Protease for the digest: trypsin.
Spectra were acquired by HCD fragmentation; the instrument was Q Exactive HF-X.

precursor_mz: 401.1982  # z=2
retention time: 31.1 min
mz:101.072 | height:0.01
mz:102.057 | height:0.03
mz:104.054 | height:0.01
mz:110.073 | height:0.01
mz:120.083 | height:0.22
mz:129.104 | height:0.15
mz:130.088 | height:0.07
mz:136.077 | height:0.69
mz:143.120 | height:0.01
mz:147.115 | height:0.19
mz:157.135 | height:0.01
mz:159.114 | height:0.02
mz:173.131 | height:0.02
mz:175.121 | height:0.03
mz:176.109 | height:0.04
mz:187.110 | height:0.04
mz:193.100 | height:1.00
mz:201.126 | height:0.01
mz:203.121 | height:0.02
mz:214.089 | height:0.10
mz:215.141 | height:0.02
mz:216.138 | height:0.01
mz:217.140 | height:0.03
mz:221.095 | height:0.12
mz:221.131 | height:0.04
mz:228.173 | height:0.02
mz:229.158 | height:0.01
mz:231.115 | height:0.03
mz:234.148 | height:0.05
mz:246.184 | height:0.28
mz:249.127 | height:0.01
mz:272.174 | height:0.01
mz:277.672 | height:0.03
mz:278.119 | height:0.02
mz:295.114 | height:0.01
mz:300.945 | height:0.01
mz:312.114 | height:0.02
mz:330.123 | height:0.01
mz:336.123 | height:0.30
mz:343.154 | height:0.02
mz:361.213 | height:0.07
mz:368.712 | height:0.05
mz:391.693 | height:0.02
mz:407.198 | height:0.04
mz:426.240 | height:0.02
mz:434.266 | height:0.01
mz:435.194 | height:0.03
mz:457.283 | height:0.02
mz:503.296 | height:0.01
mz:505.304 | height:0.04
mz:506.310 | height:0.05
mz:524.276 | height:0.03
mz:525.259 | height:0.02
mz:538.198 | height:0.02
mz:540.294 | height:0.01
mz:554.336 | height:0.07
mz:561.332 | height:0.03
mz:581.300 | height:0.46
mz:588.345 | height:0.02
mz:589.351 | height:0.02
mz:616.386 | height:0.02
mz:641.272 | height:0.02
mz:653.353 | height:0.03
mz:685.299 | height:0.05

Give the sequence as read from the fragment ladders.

The precursor m/z of 401.1982 at charge 2+ translates to a neutral mass of 800.382 Da.

Reading from the C-terminal end, the y series starts at water plus a proton (19.018):
y1 147.115: +128.097 = K
y2 246.184: +99.069 = V
y3 361.213: +115.029 = D
y4 524.276: +163.063 = Y
y5 581.300: +57.024 = G
Taking the last y ion from MH+ leaves 220.09 = possibly G + Y

b series, N-terminal residue first, counted from a proton (1.007):
b2 221.095: +220.088 = possibly G + Y
b3 278.119: +57.024 = G

The steps fix <gap 220.088>GYDVK, where a mass stands for residues that they leave open.

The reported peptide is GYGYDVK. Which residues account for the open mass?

220.088 = GY (calculated 220.085)
Calculated mass 800.370 Da; observed 800.382 Da.

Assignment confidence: 99%
Interpreted peaks:
129.10,y1-H2O
130.09,y1-NH3
136.08,imm Y
147.12,y1
193.10,a2
221.10,b2
228.17,y2-H2O
229.16,y2-NH3
246.18,y2
278.12,b3
336.12,int(GYD)
361.21,y3
435.19,int(GYDV)
524.28,y4
538.20,b5-H2O
581.30,y5